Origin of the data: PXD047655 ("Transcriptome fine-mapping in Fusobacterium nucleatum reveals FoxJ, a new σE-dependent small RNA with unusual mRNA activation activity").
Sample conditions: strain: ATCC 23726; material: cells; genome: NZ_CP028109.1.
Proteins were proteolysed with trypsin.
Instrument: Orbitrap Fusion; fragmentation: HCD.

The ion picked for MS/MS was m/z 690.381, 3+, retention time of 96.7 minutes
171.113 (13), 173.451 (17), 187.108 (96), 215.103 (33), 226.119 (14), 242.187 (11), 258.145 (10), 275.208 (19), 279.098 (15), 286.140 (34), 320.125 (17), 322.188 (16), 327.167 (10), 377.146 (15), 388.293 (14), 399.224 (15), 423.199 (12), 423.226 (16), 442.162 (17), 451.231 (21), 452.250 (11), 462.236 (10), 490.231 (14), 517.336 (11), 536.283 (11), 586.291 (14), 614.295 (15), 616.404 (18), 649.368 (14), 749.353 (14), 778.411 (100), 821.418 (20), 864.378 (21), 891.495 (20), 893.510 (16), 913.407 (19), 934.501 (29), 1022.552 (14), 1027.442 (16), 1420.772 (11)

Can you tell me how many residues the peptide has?
18 residues in total.

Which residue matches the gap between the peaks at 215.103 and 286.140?
The gap comes to 71.037. The residue that fits is alanine (A), residue mass 71.037.

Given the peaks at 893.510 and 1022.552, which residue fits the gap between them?
Delta = 129.042; match: glutamate (E) (residue mass 129.043).

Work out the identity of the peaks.
y2 = 275.208 | y3 = 388.293 | y4 = 517.336 | y5 = 616.404 | y7 = 893.510 | y8 = 1022.552 | y12 = 1420.772 | b2 = 215.103 | b3 = 286.140 | b4 = 399.224 | b6 = 649.368 | b8 = 821.418 | b9 = 934.501 | a2 = 187.108 | a3 = 258.145 | internal VA = 171.113 | internal IK = 242.187 | internal IHN[Deamidated]G = 423.199

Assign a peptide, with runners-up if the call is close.
1. DVALIHN[Deamidated]GIIENYVEIKK - 95%

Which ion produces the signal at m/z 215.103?
m/z: 215.103 | Ion: b2 | Description: the first 2 residues (DV), charge 1+

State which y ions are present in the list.
y2, y3, y4, y5, y7, y8 and y12.

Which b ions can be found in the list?
b2, b3, b4, b6, b8 and b9.